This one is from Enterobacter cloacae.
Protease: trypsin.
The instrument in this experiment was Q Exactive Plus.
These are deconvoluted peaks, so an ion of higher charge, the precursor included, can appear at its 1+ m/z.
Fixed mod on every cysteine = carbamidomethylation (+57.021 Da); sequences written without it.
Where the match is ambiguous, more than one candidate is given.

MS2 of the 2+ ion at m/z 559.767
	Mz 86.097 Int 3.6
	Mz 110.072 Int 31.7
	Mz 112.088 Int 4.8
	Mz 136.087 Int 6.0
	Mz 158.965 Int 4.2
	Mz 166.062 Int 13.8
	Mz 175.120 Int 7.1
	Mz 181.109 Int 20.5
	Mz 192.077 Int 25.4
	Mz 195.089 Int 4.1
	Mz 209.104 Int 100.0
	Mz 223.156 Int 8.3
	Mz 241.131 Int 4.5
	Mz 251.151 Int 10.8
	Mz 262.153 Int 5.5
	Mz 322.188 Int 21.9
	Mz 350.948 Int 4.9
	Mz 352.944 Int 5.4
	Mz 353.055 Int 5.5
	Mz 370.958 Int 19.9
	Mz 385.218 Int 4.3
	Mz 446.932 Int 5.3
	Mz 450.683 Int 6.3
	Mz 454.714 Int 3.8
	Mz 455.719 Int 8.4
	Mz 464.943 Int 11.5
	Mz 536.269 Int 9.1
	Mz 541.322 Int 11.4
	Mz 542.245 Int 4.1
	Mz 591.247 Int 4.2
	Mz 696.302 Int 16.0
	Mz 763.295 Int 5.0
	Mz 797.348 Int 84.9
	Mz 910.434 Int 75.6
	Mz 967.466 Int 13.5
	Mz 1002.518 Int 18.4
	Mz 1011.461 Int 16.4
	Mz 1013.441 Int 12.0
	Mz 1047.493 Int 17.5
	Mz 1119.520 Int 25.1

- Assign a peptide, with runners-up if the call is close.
  AHITCHHSR - very high

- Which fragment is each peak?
  86.097: imm L/I, 110.072: imm H, 112.088: imm R-NH3, 175.120: y1+, 181.109: a2+, 209.104: b2+, 223.156: internal HI-CO, 251.151: internal HI, 262.153: y2+, 322.188: b3+, 455.719: y7++, 536.269: y4+, 696.302: y5+, 797.348: y6+, 910.434: y7+, 1047.493: y8+

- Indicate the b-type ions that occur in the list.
  b2 and b3.

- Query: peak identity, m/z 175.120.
  m/z 175.120 is identified as y1+, representing the last residue (R), charge 1+.

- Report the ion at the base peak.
  That's b2+ at m/z 209.104, in other words the first 2 residues (AH), charge 1+.

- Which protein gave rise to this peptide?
  RecBCD enzyme subunit RecC (recC, A0AB37VKP6), residues 780 to 788.